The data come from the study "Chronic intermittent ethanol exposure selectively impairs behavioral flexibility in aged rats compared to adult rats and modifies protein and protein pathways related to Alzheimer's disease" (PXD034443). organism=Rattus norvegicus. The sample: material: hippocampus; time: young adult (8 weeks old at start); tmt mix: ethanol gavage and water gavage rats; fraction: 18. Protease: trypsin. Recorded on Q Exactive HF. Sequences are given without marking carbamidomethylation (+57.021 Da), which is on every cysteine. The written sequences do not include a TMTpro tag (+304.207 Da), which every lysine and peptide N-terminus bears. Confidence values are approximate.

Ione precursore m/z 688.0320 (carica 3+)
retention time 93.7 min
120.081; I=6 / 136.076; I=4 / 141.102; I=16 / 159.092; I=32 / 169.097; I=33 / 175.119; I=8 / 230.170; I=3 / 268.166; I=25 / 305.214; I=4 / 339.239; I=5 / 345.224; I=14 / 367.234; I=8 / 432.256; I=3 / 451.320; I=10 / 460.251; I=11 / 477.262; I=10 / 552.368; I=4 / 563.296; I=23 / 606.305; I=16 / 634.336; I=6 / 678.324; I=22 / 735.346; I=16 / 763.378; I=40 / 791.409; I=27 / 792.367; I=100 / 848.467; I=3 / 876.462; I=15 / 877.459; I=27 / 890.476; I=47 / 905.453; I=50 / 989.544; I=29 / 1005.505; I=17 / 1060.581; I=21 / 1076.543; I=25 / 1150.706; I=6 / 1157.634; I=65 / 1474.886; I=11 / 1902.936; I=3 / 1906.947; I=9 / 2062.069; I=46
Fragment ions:
ion	m/z
int. PA-CO	141.102
int. PA	169.097
y1	175.119
int. GIP	268.166
tag ion	305.214
y3	345.224
int. PAVV	367.234
y4	432.256
b2	477.262
y5	563.296
b3	606.305
y6	678.324
b4	735.346
y7	791.409
b5	792.367
a6	877.459
y8	890.476
b6	905.453
y9	989.544
y10	1060.581
y11	1157.634
parent	2062.069
Possible identities:
1) GDEEGIPAVVIDMSGLR, probability 0.99
Precursor mass error: +0.2 ppm
Share of listed intensity explained: 74%
Cleavages seen: 14 of 16
Stretches of unproven order: G1-D2, G15-L16